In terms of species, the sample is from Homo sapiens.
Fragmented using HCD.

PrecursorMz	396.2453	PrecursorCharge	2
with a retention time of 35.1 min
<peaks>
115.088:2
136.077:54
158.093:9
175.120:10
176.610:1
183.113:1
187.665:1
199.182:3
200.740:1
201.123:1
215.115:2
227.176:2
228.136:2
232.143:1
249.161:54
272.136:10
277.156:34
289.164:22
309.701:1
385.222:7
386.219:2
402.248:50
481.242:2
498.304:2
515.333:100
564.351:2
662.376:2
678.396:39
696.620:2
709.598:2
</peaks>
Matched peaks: y1 +R = 175.12, y2 +G = 232.14, y3 +G = 289.16, y4 +L = 402.25, y5 +I = 515.33, y6 +Y = 678.40, b2 +IY = 277.16, y1-NH3 = 158.09, y2-NH3 = 215.12, y3-NH3 = 272.14, y4-NH3 = 385.22, y5-NH3 = 498.30, a2 = 249.16, int IL-CO = 199.18, int IL = 227.18, int LGG = 228.14, imm(Y) = 136.08
Interpretation: IYILGGR
Confidence in the match: near certain
Modifications: none
Calculated mass: 790.4701 Da
Precursor mass error: +7.5 ppm
Explained intensity: 95%
Bond coverage: 6 of 6
Residues whose order the peaks leave open: none